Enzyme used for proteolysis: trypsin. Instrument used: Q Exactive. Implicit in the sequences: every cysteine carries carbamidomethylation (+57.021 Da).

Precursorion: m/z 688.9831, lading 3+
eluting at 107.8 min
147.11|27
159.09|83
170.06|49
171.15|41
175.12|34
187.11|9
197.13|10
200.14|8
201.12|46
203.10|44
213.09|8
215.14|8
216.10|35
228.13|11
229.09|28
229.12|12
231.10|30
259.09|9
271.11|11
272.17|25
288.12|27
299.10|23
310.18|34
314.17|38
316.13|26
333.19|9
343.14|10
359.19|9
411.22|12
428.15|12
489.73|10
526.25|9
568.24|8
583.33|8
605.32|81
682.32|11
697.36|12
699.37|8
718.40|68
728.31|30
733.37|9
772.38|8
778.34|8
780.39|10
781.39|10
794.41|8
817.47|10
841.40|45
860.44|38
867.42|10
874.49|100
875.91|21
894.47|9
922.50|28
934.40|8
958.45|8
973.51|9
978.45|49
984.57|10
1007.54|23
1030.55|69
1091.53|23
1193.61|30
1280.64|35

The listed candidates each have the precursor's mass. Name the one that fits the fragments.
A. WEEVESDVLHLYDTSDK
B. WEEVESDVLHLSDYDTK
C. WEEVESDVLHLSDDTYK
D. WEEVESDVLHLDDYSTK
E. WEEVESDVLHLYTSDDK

Answer: C (WEEVESDVLHLSDDTYK).

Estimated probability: 99%
Peak assignments: y1 at 147.11; imm(W) at 159.09; y2 at 310.18; b2 at 316.13; y3 at 411.22; y8++ at 489.73; y4 at 526.25; y6 at 728.31; y7 at 841.40; y8 at 978.45; y9 at 1091.53